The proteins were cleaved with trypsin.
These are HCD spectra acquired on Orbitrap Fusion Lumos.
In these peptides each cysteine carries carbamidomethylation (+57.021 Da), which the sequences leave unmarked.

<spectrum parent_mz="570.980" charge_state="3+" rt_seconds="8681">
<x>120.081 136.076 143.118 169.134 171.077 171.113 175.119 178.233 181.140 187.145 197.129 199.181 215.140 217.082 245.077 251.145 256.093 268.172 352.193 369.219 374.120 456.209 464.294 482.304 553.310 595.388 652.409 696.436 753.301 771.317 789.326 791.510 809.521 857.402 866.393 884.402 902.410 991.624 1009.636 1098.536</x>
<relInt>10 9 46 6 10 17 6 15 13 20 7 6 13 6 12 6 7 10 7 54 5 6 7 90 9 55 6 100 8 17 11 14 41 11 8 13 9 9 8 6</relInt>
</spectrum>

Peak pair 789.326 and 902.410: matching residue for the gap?
The peaks are 113.084 apart, matching leucine or isoleucine (L/I) with residue mass 113.084.

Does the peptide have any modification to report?
Yes, report a heavy SILAC label on R16.

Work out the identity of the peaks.
y1: 181.140
y2: 268.172
y3: 369.219
y4: 482.304
y5: 595.388
y6: 696.436
y7: 809.521
y9: 1009.636
b2: 171.113
b8: 789.326
b9: 902.410
y2-NH3: 251.145
y3-NH3: 352.193
y4-H2O: 464.294
y7-H2O: 791.510
y9-H2O: 991.624
b8-H2O: 771.317
b9-H2O: 884.402
b11-H2O: 1098.536
a2: 143.118
internal LT-CO: 187.145
internal LT-H2O: 197.129
internal LT: 215.140
internal TD: 217.082
internal DE: 245.077
internal DEE: 374.120

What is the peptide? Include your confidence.
GLGTDEESILTLLTSR[Label:13C(6)], almost certain

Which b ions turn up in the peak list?
b2, b8 and b9.

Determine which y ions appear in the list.
y1, y2, y3, y4, y5, y6, y7 and y9.

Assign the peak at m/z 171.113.
The ion observed at m/z 171.113 is b2. It represents the first 2 residues (GL), charge 1+.